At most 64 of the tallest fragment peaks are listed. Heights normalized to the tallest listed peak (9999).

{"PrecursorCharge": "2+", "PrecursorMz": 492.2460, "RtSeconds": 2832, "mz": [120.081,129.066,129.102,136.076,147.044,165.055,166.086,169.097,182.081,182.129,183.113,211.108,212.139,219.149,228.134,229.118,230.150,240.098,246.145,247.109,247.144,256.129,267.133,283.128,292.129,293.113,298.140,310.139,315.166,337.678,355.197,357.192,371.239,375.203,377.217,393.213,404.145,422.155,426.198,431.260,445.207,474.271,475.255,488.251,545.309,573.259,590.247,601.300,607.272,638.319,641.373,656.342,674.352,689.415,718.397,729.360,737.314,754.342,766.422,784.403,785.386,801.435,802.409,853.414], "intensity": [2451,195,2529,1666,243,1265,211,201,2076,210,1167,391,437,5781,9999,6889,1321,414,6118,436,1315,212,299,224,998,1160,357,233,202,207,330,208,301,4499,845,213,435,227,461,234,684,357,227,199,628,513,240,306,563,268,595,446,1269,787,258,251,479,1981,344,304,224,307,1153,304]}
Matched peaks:
182.081,y1
310.139,y2
607.272,y5
754.342,y6
230.150,b2
377.217,b3
474.271,b4
545.309,b5
674.352,b6
337.678,b6++
802.409,b7
292.129,y2-H2O
293.113,y2-NH3
422.155,y3-NH3
590.247,y5-NH3
737.314,y6-NH3
212.139,b2-H2O
656.342,b6-H2O
784.403,b7-H2O
785.386,b7-NH3
298.140,int(PAE)
426.198,int(PAEQ)
445.207,int(FPAE)
120.081,imm(F)
136.076,imm(Y)
Suggested sequence: TKFPAEQY - 99%
Modified residues: none
Theoretical neutral mass: 982.4760 Da
Error: +1.5 ppm
Backbone bonds with an ion: 6 of 7
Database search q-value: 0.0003
Protein match: Translin (TSN, Q15631)

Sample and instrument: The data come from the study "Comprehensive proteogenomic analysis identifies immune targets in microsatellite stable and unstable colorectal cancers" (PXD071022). The sample was sourced from Homo sapiens. The sample: material: primary tumor tissue (colon); clinical group: colorectal adenocarcinoma; extract: HLA class I peptides (W6/32 immunoprecipitation). The analysis was done without digesting the sample with a protease. Measured on Orbitrap Ascend.